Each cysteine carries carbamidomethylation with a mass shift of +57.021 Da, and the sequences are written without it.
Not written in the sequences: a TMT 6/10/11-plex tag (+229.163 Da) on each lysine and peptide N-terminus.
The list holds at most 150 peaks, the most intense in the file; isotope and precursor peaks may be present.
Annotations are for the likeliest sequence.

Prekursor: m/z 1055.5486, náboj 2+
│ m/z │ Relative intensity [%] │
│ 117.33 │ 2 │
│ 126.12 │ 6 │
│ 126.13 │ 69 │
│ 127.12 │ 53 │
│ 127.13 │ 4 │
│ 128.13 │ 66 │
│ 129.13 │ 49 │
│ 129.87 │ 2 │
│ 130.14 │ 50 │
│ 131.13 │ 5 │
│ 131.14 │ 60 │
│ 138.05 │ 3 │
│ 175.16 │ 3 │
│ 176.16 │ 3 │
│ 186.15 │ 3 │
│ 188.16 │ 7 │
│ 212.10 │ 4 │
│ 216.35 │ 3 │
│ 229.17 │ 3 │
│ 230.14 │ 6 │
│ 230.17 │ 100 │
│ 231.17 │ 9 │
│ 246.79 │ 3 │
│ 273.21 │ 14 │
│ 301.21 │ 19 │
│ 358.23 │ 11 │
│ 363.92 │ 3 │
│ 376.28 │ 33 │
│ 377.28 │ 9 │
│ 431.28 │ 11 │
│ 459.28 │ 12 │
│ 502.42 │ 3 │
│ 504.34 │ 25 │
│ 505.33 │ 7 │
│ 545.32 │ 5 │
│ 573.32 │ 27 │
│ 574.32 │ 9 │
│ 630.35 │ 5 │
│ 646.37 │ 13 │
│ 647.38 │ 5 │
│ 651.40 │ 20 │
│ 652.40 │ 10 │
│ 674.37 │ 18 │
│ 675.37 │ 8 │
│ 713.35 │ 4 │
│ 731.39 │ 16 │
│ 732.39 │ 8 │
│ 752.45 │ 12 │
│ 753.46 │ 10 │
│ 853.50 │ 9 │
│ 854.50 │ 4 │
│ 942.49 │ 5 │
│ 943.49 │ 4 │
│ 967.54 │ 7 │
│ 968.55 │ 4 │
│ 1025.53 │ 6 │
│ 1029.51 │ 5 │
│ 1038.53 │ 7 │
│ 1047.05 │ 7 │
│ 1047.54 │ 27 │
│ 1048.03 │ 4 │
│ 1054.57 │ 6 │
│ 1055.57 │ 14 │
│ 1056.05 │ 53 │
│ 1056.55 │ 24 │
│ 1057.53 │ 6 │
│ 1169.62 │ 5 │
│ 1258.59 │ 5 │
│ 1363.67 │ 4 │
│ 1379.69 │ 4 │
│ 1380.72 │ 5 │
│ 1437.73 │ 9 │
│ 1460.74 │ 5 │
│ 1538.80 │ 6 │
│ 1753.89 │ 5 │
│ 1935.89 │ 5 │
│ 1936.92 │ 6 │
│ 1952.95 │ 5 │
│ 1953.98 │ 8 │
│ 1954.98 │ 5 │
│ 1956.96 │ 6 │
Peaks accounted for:
mz,ion
376.28,y1+
504.34,y2+
651.40,y3+
752.45,y4+
853.50,y5+
967.54,y6+
301.21,b1+
358.23,b2+
459.28,b3+
573.32,b4+
674.37,b5+
731.39,b6+
942.49,b8+
273.21,a1+
431.28,a3+
545.32,a4+
646.37,a5+
1047.05,precursor-NH3++
212.10,internal PN
230.17,intact tag
126.12,tag reporter
126.13,tag reporter
127.12,tag reporter
127.13,tag reporter
128.13,tag reporter
129.13,tag reporter
130.14,tag reporter
131.14,tag reporter
231.17,intact tag isotope
377.28,y1+ isotope
505.33,y2+ isotope
574.32,b4+ isotope
647.38,a5+ isotope
652.40,y3+ isotope
675.37,b5+ isotope
732.39,b6+ isotope
753.46,y4+ isotope
854.50,y5+ isotope
943.49,b8+ isotope
968.55,y6+ isotope
Best match: AGTNTGPNNSNTTFQK, 99%
Modifications: only the fixed ones | Elemental formula: C83[13C]8H146N24[15N]2O31 | Theoretical neutral mass: 2109.0856 Da | Precursor error: -1.4 ppm | Intensity explained: 74% | Cleavages seen: 13 of 15 | Order not fixed by the main ion series: P7-N8, N9-S10

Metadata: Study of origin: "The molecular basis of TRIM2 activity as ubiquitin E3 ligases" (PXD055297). The study covers Homo sapiens and Mus musculus. Experimental condition: method: TMT isobaric labelling, high pH reversed-phase fractionation, nanoLC-MS/MS DDA; fraction: fraction 11. Digest: trypsin. Dissociation method: HCD.